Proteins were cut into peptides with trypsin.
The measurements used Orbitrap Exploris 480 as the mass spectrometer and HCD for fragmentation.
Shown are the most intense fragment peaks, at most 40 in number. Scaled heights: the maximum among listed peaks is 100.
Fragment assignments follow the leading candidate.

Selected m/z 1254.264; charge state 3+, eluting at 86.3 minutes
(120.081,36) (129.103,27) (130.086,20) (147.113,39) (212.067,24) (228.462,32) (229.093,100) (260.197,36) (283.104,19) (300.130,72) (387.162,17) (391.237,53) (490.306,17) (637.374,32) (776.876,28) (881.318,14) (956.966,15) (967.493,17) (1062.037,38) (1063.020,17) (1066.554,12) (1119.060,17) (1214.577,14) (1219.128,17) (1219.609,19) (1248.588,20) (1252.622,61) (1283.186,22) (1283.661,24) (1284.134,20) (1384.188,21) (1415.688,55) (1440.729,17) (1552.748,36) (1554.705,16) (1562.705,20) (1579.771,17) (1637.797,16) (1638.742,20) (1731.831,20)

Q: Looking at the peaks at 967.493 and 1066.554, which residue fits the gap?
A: It works out to 99.061, which fits valine (V) (residue mass 99.068).

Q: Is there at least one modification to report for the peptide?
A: No, none to report.

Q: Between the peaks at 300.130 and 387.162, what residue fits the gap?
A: Between the peaks lies a gap of 87.032, matching serine (S), for which the residue mass is 87.032.

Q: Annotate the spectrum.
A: 147.113 [y1 +K], 260.197 [y2 +L], 391.237 [y3 +M], 490.306 [y4 +V], 637.374 [y5 +F], 967.493 [y8 +TND], 1066.554 [y9 +V], 1252.622 [y11 +GE], 1415.688 [y12 +Y], 1552.748 [y13 +H], 776.876 [y13^2], 956.966 [y17^2], 1062.037 [y19^2 +PL], 1119.060 [y20^2 +N], 1384.188 [y25^2], 1440.729 [y26^2 +L], 1579.771 [y28^2 +YD], 229.093 [b2 +NN], 300.130 [b3 +A], 387.162 [b4 +S], 881.318 [b8], 1562.705 [b29^2], 129.103 [y1-18], 130.086 [y1-17], 212.067 [b2-17], 283.104 [b3-17], 1248.588 [p-17^3], 120.081 [imm. F]

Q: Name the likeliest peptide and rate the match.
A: NNASTDYDLSDKSINPLGGFVHYGEVTNDFVMLK
P(correct): 99%

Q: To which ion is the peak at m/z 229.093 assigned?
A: The peak at m/z 229.093 is the ion b2, which here means the first 2 residues (NN), charge 1+.